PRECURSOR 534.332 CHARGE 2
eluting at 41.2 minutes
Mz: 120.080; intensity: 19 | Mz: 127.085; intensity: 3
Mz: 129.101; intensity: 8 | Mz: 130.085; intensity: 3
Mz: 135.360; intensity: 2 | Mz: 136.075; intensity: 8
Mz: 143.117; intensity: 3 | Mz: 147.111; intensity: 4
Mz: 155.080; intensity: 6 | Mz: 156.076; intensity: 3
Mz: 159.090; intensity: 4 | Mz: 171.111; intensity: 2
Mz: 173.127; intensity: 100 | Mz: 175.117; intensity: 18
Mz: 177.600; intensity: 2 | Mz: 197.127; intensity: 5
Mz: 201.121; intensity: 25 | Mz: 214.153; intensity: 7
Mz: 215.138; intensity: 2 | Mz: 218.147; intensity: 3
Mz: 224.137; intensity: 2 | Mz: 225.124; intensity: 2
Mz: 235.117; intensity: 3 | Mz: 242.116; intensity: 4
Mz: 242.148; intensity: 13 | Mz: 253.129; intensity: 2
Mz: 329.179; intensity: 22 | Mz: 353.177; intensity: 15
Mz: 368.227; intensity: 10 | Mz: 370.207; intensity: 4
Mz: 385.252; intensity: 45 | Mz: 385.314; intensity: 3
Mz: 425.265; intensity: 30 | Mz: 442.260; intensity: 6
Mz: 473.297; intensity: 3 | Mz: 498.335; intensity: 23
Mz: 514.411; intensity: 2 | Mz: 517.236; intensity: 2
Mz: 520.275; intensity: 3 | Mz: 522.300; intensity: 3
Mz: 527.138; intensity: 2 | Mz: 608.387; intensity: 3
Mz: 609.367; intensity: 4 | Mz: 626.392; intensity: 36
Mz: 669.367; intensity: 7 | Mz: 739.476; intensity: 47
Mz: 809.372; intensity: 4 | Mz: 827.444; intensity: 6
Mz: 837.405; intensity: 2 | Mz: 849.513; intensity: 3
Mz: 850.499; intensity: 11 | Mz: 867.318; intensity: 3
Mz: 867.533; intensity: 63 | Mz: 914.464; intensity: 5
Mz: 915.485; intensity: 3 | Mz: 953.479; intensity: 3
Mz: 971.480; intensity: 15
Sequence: SIQLQIPLR
How sure: 99%
Calculated mass: 1066.6499 Da | Intensity explained: 67% | Bond coverage: 6 of 8 | Observed mass: 1066.649 Da | Residues whose order the peaks leave open: S1-I2, P7-L8
Explained peaks:
175.117: y1
385.252: y3
498.335: y4
626.392: y5
739.476: y6
867.533: y7
201.121: b2
329.179: b3
442.260: b4
368.227: y3-NH3
609.367: y5-NH3
850.499: y7-NH3
173.127: a2
214.153: internal IQ-CO
242.148: internal IQ
370.207: internal QLQ

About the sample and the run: The protease here was trypsin. MS/MS on Orbitrap Exploris 480, fragmentation by HCD.